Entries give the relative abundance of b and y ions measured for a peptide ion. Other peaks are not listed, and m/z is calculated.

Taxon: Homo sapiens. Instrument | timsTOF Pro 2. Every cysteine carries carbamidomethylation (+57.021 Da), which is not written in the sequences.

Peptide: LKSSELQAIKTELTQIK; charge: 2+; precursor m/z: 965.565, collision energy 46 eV
m=832.477 h=1.000 <y(7)+>; m=1199.699 h=0.906 <b(11)+>; m=857.473 h=0.891 <b(8)+>; m=602.387 h=0.828 <y(5)+>; m=658.377 h=0.766 <b(6)+>
m=1144.694 h=0.750 <y(10)+>; m=1272.752 h=0.609 <y(11)+>; m=489.303 h=0.531 <y(4)+>; m=545.293 h=0.469 <b(5)+>; m=970.557 h=0.422 <b(9)+>
m=388.255 h=0.391 <y(3)+>; m=1385.836 h=0.375 <y(12)+>; m=960.572 h=0.328 <y(8)+>; m=786.436 h=0.156 <b(7)+>

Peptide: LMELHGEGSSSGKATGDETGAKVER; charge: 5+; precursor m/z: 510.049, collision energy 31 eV
m=403.230 h=1.000 <y(3)+>; m=602.362 h=0.981 <y(5)+>; m=954.435 h=0.827 <b(9)+>; m=659.383 h=0.664 <y(6)+>; m=760.431 h=0.539 <y(7)+>
m=889.474 h=0.490 <y(8)+>; m=304.162 h=0.442 <y(2)+>; m=1233.607 h=0.433 <y(12)+>; m=531.265 h=0.308 <y(10)++>; m=581.789 h=0.289 <y(11)++>
m=1004.501 h=0.289 <y(9)+>; m=617.307 h=0.269 <y(12)++>; m=445.241 h=0.260 <y(8)++>; m=1418.723 h=0.115 <y(14)+>; m=374.174 h=0.106 <b(3)+>
m=531.325 h=0.096 <y(4)+>; m=1185.521 h=0.096 <b(12)+>

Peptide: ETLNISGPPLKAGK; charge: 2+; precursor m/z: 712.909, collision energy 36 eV
m=854.509 h=1.000 <y(9)+>; m=344.182 h=0.658 <b(3)+>; m=458.225 h=0.619 <b(4)+>; m=571.309 h=0.526 <b(5)+>; m=715.362 h=0.382 <b(7)+>
m=710.456 h=0.368 <y(7)+>; m=403.266 h=0.355 <y(4)+>; m=275.171 h=0.316 <y(3)+>; m=967.594 h=0.303 <y(10)+>; m=613.403 h=0.263 <y(6)+>
m=1150.647 h=0.171 <b(11)+>; m=1081.636 h=0.145 <y(11)+>; m=767.477 h=0.132 <y(8)+>; m=1194.720 h=0.132 <y(12)+>

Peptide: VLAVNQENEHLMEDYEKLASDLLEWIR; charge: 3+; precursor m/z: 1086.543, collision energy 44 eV
m=497.308 h=1.000 <b(5)+>; m=1078.520 h=0.888 <b(18)++>; m=997.495 h=0.867 <b(9)+>; m=716.409 h=0.745 <y(5)+>; m=1102.589 h=0.469 <y(9)+>
m=1328.152 h=0.449 <b(23)++>; m=1005.996 h=0.439 <y(16)++>; m=1438.182 h=0.428 <y(23)++>; m=1131.067 h=0.398 <y(18)++>; m=944.520 h=0.306 <y(7)+>
m=1215.673 h=0.265 <y(10)+>; m=1622.748 h=0.224 <b(14)+>; m=818.441 h=0.214 <y(13)++>; m=1031.552 h=0.133 <y(8)+>; m=474.282 h=0.112 <y(3)+>
m=1378.678 h=0.102 <b(12)+>

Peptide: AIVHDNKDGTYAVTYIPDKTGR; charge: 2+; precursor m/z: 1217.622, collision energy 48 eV
m=333.188 h=1.000 <y(3)+>; m=1051.517 h=0.603 <b(10)+>; m=1541.796 h=0.515 <y(14)+>; m=893.448 h=0.485 <b(8)+>; m=673.363 h=0.309 <y(6)+>
m=536.283 h=0.177 <b(5)+>; m=1050.558 h=0.147 <y(9)+>

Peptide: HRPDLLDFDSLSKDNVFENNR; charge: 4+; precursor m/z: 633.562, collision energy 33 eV
m=366.711 h=1.000 <b(6)++>; m=568.278 h=0.975 <y(9)++>; m=619.331 h=0.696 <b(5)+>; m=778.384 h=0.696 <y(6)+>; m=424.225 h=0.684 <b(7)++>
m=611.794 h=0.633 <y(10)++>; m=506.247 h=0.519 <b(4)+>; m=847.442 h=0.506 <b(7)+>; m=711.852 h=0.481 <y(12)++>; m=598.788 h=0.430 <b(10)++>
m=532.247 h=0.367 <y(4)+>; m=732.415 h=0.316 <b(6)+>; m=1007.454 h=0.304 <y(8)+>; m=555.272 h=0.190 <b(9)++>; m=1197.588 h=0.177 <y(20)++>
m=253.627 h=0.139 <b(4)++>; m=497.759 h=0.127 <b(8)++>; m=679.316 h=0.127 <y(5)+>; m=1222.581 h=0.127 <y(10)+>

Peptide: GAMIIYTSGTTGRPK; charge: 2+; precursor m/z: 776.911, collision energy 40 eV
m=486.274 h=1.000 <b(5)+>; m=260.106 h=0.617 <b(3)+>; m=659.383 h=0.455 <y(6)+>; m=904.485 h=0.395 <y(9)+>; m=373.190 h=0.329 <b(4)+>
m=803.437 h=0.317 <y(8)+>; m=558.336 h=0.228 <y(5)+>; m=1293.716 h=0.210 <y(12)+>; m=649.338 h=0.198 <b(6)+>; m=1096.534 h=0.198 <b(11)+>
m=1067.548 h=0.192 <y(10)+>; m=1309.657 h=0.150 <b(13)+>; m=716.405 h=0.144 <y(7)+>; m=457.288 h=0.138 <y(4)+>; m=1180.632 h=0.126 <y(11)+>
m=750.385 h=0.072 <b(7)+>

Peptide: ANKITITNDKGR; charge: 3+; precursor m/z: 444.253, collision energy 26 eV
m=690.353 h=1.000 <y(6)+>; m=475.262 h=0.833 <y(4)+>; m=360.235 h=0.598 <y(3)+>; m=452.746 h=0.595 <y(8)++>; m=589.305 h=0.483 <y(5)+>
m=345.680 h=0.459 <y(6)++>; m=904.485 h=0.306 <y(8)+>; m=573.336 h=0.289 <y(10)++>; m=528.314 h=0.269 <b(5)+>; m=803.437 h=0.234 <y(7)+>
m=314.182 h=0.208 <b(3)+>; m=578.820 h=0.191 <b(11)++>; m=509.288 h=0.182 <y(9)++>; m=427.266 h=0.168 <b(4)+>; m=232.140 h=0.142 <y(2)+>
m=295.156 h=0.116 <y(5)++>; m=1017.569 h=0.110 <y(9)+>; m=402.222 h=0.084 <y(7)++>; m=641.398 h=0.038 <b(6)+>

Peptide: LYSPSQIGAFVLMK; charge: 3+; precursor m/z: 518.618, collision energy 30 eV
m=765.433 h=1.000 <y(7)+>; m=878.517 h=0.821 <y(8)+>; m=637.374 h=0.607 <y(5)+>; m=391.237 h=0.476 <y(3)+>; m=490.306 h=0.238 <y(4)+>
m=547.307 h=0.143 <y(10)++>; m=278.153 h=0.119 <y(2)+>

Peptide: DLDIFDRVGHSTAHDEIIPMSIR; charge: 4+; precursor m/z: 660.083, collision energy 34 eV
m=1073.566 h=1.000 <y(9)+>; m=438.217 h=0.965 <b(7)++>; m=603.328 h=0.930 <y(5)+>; m=605.816 h=0.744 <y(10)++>; m=344.145 h=0.721 <b(3)+>
m=716.412 h=0.721 <y(6)+>; m=302.168 h=0.709 <y(5)++>; m=1210.625 h=0.616 <y(10)+>; m=904.914 h=0.523 <b(16)++>; m=961.456 h=0.488 <b(17)++>
m=506.276 h=0.477 <y(4)+>; m=229.118 h=0.419 <b(2)+>; m=958.539 h=0.267 <y(8)+>; m=829.496 h=0.244 <y(7)+>; m=840.392 h=0.151 <b(15)++>
m=832.415 h=0.116 <y(15)++>

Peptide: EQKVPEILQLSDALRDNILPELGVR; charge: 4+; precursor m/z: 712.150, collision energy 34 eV
m=834.457 h=1.000 <y(15)++>; m=670.388 h=0.520 <y(6)+>; m=1580.875 h=0.510 <y(14)+>; m=890.999 h=0.480 <y(16)++>; m=783.472 h=0.470 <y(7)+>
m=726.391 h=0.420 <b(13)++>; m=1010.599 h=0.420 <y(9)+>; m=824.451 h=0.370 <b(7)+>; m=533.301 h=0.350 <b(9)++>; m=485.272 h=0.260 <b(4)+>
m=733.428 h=0.250 <y(13)++>; m=937.535 h=0.250 <b(8)+>; m=386.203 h=0.220 <b(3)+>; m=1065.594 h=0.220 <b(9)+>; m=955.029 h=0.180 <y(17)++>
m=1032.060 h=0.130 <b(18)++>; m=711.367 h=0.100 <b(6)+>; m=1201.650 h=0.100 <b(21)++>